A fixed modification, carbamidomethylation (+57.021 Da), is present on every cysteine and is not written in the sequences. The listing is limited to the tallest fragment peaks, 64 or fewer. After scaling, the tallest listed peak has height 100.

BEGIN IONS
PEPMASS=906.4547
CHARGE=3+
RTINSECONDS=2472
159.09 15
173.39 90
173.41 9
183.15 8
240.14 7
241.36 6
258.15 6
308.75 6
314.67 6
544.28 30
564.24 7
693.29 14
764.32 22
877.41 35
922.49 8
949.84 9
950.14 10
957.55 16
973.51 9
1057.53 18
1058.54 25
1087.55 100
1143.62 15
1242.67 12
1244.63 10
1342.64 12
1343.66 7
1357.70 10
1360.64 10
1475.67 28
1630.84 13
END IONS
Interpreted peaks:
ion	m/z
y4	564.24
y5	693.29
y6	764.32
y7	877.41
y9	1087.55
y9++	544.28
y12	1360.64
y13	1475.67
b9	957.55
b10	1143.62
b12	1357.70
b15	1630.84
y12-H2O	1342.64
imm W	159.09
Suggested sequence: VAKPIGDIYWVDGSEPILAEMEER - fairly confident, 90%
Matched intensity: 57% | Bonds covered: 9 of 23 | From protein: Phytochrome-like protein cph2 (cph22, A0A0D8FT54) | Location: 97-120 | Organism: Ferrimicrobium acidiphilum | Neutral mass: 2716.342 Da

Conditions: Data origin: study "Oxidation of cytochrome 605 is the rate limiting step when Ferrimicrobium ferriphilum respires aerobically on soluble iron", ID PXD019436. Species of origin: Ferrimicrobium acidiphilum DSM 19497. Digestion was done with trypsin. Fragmentation by HCD; spectra measured on Orbitrap Fusion.